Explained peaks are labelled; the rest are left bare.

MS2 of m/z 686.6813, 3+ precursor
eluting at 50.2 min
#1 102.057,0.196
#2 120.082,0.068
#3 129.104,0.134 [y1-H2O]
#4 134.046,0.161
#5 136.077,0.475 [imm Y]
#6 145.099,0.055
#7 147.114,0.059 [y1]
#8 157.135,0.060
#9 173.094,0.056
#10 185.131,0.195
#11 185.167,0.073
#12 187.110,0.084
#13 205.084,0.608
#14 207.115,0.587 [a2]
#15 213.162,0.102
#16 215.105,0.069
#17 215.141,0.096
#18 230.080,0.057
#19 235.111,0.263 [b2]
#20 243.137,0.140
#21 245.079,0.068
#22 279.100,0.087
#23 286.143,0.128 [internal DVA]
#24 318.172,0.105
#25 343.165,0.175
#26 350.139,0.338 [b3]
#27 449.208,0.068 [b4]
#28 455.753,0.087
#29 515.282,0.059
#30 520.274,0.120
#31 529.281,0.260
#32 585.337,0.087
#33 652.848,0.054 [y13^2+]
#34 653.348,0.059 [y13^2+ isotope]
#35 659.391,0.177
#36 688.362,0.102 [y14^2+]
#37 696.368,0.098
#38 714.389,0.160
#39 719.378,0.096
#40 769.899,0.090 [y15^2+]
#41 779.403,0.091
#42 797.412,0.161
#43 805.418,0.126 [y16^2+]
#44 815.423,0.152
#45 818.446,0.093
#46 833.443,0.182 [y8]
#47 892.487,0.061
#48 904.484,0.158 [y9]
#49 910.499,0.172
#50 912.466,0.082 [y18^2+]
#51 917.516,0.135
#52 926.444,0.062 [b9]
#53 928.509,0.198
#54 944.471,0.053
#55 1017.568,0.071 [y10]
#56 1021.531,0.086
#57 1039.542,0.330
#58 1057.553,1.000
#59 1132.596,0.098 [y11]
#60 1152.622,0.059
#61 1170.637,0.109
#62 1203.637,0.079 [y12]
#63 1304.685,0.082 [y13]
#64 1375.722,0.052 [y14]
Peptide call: AYDVAYATADLAGDVTDKAK [99%]
Modified residues: none
Formula: C90H140N22O33
Residues whose order the peaks leave open: A1-Y2, G13-A19
Probable co-eluting peptide: NDLIVVGETGLSR (2+, m/z 686.88): b2 (230.080), b3 (343.165), y7 (719.378), y8 (818.446), y9 (917.516)

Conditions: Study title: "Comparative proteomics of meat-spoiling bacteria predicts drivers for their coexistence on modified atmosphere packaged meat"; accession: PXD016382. Conditions of this sample: material: bacterial cells; medium: meat simulation medium; time: exponential growth phase. Peptides were generated by digestion with trypsin. Instrument used: Q Exactive HF-X. Fragmentation used: HCD.